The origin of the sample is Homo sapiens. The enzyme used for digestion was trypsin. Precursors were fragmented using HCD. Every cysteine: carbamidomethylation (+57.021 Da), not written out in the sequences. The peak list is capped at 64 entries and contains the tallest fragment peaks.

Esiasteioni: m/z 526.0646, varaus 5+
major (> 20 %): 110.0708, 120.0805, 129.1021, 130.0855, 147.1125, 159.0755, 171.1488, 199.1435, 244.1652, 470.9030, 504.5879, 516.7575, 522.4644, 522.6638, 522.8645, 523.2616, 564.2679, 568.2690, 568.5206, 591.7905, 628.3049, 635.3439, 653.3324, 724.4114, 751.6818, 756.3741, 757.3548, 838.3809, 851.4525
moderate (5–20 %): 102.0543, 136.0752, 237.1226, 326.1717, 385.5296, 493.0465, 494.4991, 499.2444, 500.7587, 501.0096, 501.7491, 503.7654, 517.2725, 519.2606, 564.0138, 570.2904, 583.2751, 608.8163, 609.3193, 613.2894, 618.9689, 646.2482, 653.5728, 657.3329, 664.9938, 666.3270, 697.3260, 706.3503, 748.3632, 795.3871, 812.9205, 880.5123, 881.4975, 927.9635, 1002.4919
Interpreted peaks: 102.05 imm E | 110.07 imm H | 120.08 imm F | 129.10 y1-H2O | 130.09 y1-NH3 | 136.08 imm Y | 147.11 y1 | 244.17 y2 | 326.17 internal DIP | 470.90 b11³⁺ | 501.75 y8²⁺ | 504.59 b12³⁺ | 522.46 p-H2O⁵⁺ | 522.66 p-NH3⁵⁺ | 522.86 p-NH3⁵⁺ isotope | 523.26 b8²⁺ | 583.28 b9-NH3²⁺ | 591.79 b9²⁺ | 608.82 y10²⁺ | 609.32 y10²⁺ isotope | 618.97 b15³⁺ | 628.30 b5 | 635.34 y5 | 657.33 y11-H2O²⁺ | 666.33 y11²⁺ | 697.33 b11-NH3²⁺ | 748.36 y18³⁺ | 756.37 b12²⁺ | 757.35 b18³⁺ | 812.92 b13²⁺ | 927.96 b15²⁺ | 1002.49 y8
Candidate: QRVEDFNRHLDTLTEHYDIPK (secure)
Modifications: none | Molecular formula: C115H176N34O37 | Mass error: -2.6 ppm | Cleavages seen: 13 of 20 | From protein: Protein FAM32A (FAM32A, Q9Y421) | Residues: 87-107 | Species: Homo sapiens | Measured neutral mass: 2625.287 Da | Stretches of unproven order: Q1-V3, E4-D5, F6-R8, T14-E15, Y17-D18